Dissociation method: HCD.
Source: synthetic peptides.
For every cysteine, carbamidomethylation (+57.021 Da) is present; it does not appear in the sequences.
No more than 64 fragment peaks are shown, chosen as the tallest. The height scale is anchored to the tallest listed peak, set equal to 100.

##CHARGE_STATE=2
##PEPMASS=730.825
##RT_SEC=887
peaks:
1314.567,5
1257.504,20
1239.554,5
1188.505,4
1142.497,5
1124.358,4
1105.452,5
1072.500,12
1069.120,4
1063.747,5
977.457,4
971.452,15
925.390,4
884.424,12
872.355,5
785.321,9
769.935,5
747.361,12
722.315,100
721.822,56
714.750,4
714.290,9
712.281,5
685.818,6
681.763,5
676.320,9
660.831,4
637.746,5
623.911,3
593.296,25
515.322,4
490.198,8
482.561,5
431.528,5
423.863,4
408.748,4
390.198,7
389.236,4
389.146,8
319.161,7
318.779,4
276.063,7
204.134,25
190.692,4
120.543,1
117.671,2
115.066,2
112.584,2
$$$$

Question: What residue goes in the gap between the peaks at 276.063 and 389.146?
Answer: The match is leucine or isoleucine (L/I): gap 113.083, residue mass 113.084.

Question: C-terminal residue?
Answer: Lysine (K)

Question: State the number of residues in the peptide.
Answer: Number of residues: 14.

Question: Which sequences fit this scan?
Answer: CDLTSHASAQADGK
Estimated probability: 0.99

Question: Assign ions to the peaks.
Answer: 722.315 = prec-NH3 2+, 721.822 = prec-H2O 2+, 204.134 = y2, 593.296 = y12 2+, 1257.504 = b12, 971.452 = y10, 747.361 = y8, 1072.500 = y11, 884.424 = y9, 785.321 = b7, 676.320 = y7, 714.290 = b6, 490.198 = b4, 389.146 = b3, 390.198 = y4, 319.161 = y3, 276.063 = b2, 872.355 = b8, 1142.497 = b11, 925.390 = b9-H2O